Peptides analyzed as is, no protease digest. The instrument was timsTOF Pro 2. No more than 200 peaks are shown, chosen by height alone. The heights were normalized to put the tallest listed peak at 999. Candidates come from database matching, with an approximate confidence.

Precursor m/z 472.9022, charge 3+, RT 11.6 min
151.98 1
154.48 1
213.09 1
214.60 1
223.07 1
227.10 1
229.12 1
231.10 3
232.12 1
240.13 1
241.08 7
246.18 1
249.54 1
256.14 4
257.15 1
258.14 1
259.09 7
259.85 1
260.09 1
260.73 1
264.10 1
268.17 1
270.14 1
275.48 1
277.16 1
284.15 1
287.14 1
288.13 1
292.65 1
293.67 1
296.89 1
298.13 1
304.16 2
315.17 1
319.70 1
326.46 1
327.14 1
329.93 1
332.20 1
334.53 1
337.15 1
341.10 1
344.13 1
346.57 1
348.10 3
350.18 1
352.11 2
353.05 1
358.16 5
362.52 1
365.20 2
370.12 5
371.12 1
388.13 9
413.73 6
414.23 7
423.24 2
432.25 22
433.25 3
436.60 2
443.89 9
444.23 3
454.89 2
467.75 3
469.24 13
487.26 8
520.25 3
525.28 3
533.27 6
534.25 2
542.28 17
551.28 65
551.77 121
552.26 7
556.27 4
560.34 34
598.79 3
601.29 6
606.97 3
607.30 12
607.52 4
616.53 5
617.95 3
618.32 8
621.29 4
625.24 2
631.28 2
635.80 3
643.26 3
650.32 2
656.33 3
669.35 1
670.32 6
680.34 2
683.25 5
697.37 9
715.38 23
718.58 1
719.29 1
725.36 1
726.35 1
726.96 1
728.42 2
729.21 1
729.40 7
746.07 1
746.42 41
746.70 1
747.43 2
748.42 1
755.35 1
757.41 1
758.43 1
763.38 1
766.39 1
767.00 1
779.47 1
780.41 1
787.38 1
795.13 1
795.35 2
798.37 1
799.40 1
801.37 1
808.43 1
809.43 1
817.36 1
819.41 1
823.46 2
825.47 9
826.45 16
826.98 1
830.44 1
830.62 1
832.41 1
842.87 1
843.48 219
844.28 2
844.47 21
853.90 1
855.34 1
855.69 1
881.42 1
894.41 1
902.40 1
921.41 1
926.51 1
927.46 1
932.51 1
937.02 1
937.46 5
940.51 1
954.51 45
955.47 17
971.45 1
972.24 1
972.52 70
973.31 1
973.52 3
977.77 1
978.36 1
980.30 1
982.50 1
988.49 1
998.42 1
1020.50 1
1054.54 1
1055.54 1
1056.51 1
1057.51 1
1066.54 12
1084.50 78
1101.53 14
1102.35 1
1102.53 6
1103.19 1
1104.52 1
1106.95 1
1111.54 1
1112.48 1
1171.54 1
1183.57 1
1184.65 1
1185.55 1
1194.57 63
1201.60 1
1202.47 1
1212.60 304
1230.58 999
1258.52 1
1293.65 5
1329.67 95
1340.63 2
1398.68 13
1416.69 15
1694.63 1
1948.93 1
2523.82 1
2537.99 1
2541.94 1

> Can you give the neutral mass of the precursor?
M = (m/z − 1.00728) × 3 = 1415.685 Da.

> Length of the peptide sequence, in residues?
11 amino acid residues.

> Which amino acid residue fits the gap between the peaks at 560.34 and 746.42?
Peak-to-peak difference 186.08; matches tryptophan (W), residue mass 186.08.

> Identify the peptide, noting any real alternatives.
SVEEEPWKREK - 99%

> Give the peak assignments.
- 432.25: y3
- 560.34: y4
- 746.42: y5
- 843.48: y6
- 972.52: y7
- 1101.53: y8
- 551.28: y8²⁺
- 1230.58: y9
- 1329.67: y10
- 443.89: y10³⁺
- 635.80: b10²⁺
- 258.14: y2-H2O
- 414.23: y3-H2O
- 728.42: y5-H2O
- 729.40: y5-NH3
- 365.20: y5-NH3²⁺
- 825.47: y6-H2O
- 826.45: y6-NH3
- 413.73: y6-NH3²⁺
- 954.51: y7-H2O
- 955.47: y7-NH3
- 1084.50: y8-NH3
- 542.28: y8-H2O²⁺
- 1212.60: y9-H2O
- 607.30: y9-NH3²⁺
- 656.33: y10-H2O²⁺
- 298.13: b3-H2O
- 1416.69: p
- 227.10: internal-EP
- 241.08: internal-EE-H2O
- 259.09: internal-EE
- 358.16: internal-VEE
- 370.12: internal-EEE-H2O
- 388.13: internal-EEE
- 697.37: internal-PWKRE
- 371.12: internal-EEE-H2O 13C
- 433.25: y3 13C
- 444.23: y10³⁺ 13C
- 747.43: y5 13C
- 748.42: y5 13C2
- 973.52: y7 13C
- 1102.53: y8 13C